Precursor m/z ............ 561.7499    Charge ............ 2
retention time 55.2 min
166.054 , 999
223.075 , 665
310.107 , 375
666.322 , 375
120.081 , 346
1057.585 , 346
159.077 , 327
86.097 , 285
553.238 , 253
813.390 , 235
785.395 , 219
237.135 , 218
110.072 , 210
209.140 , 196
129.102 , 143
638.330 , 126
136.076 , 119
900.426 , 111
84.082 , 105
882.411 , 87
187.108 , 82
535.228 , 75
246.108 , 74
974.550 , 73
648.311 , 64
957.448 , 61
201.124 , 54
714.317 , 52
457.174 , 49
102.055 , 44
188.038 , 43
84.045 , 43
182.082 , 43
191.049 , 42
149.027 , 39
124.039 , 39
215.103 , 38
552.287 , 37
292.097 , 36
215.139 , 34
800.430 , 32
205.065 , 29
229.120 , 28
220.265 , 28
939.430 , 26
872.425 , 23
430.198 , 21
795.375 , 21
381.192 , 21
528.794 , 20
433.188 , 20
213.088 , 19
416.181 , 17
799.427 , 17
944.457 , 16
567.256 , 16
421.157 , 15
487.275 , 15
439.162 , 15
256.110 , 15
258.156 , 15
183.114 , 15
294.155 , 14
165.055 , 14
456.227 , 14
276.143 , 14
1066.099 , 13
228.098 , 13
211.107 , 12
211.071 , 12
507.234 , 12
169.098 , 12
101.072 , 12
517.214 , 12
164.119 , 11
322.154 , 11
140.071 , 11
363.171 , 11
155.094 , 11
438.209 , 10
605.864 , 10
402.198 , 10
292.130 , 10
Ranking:
1) HVGSGDLFSGM[+15.9949] (confidence 99%)
Mass error: +3.6 ppm
Intensity explained: 76%
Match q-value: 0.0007
Protein match: CDC42 small effector protein 2 (CDC42SE2, Q9NRR3)
Position in protein: 40-50
Residues whose order the peaks leave open: H1-V2
Identified fragments: 86.10: L/I immonium | 102.06: y1-CH4SO | 110.07: H immonium | 120.08: F immonium | 159.08: y2-CH4SO | 166.05: y1 | 201.12: DL-CO internal | 205.07: y2-H2O | 209.14: a2 | 223.08: y2 | 229.12: DL internal | 237.14: b2 | 246.11: y3-CH4SO | 276.14: b3-H2O | 292.10: y3-H2O | 292.13: FSG internal | 294.16: b3 | 310.11: y3 | 381.19: b4 | 438.21: b5 | 439.16: y4-H2O | 457.17: y4 | 535.23: b6-H2O | 553.24: b6 | 638.33: a7 | 648.31: b7-H2O | 666.32: b7 | 785.40: a8 | 795.38: b8-H2O | 813.39: b8 | 872.43: a9 | 882.41: b9-H2O | 900.43: b9 | 939.43: b10-H2O | 957.45: b10

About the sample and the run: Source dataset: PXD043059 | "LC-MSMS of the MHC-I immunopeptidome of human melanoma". The sample was taken from Homo sapiens. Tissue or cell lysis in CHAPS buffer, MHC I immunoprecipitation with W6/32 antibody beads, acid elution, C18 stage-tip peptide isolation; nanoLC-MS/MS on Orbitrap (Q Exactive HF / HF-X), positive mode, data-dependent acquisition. Conditions of this sample: extract: MHC class I immunoprecipitated peptides. No protease was used to prepare these peptides.